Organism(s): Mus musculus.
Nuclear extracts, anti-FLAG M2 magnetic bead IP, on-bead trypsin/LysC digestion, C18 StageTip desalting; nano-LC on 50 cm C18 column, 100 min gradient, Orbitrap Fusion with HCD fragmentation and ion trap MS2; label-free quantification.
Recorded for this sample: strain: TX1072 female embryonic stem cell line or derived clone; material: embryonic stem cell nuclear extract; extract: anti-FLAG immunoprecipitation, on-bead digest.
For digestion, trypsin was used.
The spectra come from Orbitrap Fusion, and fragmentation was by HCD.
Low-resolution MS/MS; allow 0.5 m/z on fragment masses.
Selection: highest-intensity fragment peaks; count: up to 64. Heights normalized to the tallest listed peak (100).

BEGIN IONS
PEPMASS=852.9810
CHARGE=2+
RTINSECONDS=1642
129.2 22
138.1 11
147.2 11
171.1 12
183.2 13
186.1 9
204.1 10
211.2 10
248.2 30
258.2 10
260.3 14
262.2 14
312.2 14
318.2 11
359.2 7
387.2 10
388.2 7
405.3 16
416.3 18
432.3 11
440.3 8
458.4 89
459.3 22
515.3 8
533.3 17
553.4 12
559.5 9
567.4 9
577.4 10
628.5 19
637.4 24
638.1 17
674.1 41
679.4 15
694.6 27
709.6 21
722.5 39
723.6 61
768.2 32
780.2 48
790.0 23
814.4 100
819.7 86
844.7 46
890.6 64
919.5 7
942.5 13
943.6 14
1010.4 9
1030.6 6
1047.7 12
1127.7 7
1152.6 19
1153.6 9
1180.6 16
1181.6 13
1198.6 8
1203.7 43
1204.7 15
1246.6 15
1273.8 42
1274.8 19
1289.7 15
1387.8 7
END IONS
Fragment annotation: 147.2 y1+ +K, 260.3 y2+ +L, 359.2 y3+ +V, 416.3 y4+ +G, 553.4 y5+ +H, 919.5 y8+ +RPL, 1047.7 y9+ +Q, 1273.8 y11+ +PE, 637.4 y11++, 1387.8 y12+ +N, 694.6 y12++, 768.2 y13++ +F, 171.1 b2+ +VA, 318.2 b3+ +F, 432.3 b4+ +N, 942.5 b8+, 1152.6 b10+ +PL, 1289.7 b11+ +H, 674.1 b12++ +G, 723.6 b13++ +V, 780.2 b14++ +L, 129.2 y1-H2O+, 1030.6 y9-NH3+, 1153.6 b10+ M+1, 1274.8 y11+ M+1
Likeliest peptide: VAFNPEQRPLHGVLK 99%
PTMs: none
Cleavages seen: 11 of 14
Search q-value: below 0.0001
Organism: Mus musculus
Precursor neutral mass: 1703.947 Da
Residues the ladder does not order: V1-A2, P5-E6, P9-L10